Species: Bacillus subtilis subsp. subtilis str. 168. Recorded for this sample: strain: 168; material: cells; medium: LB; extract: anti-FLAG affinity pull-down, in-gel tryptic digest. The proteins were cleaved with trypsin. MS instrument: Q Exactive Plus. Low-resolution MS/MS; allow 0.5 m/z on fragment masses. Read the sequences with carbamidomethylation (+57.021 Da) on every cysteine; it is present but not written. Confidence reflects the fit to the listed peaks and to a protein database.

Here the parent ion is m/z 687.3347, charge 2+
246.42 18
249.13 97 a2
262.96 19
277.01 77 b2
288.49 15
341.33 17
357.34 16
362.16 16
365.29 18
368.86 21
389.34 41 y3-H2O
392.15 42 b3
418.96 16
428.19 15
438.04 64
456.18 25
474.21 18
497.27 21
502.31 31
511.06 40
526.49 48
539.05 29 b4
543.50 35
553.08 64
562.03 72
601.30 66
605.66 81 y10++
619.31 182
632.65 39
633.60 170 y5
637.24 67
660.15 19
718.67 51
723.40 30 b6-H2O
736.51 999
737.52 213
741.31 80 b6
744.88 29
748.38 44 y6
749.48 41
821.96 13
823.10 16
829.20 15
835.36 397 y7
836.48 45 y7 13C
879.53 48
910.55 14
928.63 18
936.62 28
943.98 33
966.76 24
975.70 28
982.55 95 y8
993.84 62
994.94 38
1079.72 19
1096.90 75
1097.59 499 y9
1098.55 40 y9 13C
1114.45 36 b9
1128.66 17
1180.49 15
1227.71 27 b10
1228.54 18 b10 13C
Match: YIDFSDPEFIK (99%)
Formula: C66H92N12O20 | Error: -0.2 ppm | Backbone bonds with an ion: 8 of 10 | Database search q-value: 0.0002 | Organism: Bacillus subtilis | Measured neutral mass: 1372.655 Da | Order taken from the database: P7-F9